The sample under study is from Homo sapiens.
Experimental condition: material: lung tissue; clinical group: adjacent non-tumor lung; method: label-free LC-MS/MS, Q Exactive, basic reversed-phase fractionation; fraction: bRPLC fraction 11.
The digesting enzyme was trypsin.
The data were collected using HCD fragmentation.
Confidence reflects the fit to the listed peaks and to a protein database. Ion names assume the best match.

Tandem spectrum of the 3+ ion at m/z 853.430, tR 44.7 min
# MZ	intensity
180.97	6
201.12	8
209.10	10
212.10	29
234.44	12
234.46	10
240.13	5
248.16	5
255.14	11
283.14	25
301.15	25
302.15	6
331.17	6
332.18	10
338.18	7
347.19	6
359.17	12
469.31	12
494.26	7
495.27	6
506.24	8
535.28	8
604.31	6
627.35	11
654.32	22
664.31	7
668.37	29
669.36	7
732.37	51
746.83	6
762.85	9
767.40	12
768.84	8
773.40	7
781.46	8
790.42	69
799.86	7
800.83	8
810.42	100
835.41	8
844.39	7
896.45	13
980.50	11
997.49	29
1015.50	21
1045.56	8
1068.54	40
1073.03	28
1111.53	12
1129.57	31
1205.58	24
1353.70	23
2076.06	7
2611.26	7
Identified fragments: 654.32 y6, 767.40 y7, 896.45 y8, 997.49 y9, 1068.54 y10, 1205.58 y11, 1015.50 y18^2, 1073.03 y19^2, 1129.57 y20^2, 301.15 b3, 1353.70 b12, 283.14 b3-H2O
Candidates, best first:
1. [+43.0058]-GSILDAMRPQQLHATEITSSGFR | good, 90%
PTMs: carbamylation on the N-terminus; Matched intensity: 34%; Source protein: von Willebrand factor A domain-containing protein 1 (VWA1, Q6PCB0); Position in protein: 207-229; Protein's organism: Homo sapiens; Observed mass: 2557.268 Da; Order not fixed by the main ion series: G1-I3, A6-L12, T18-R23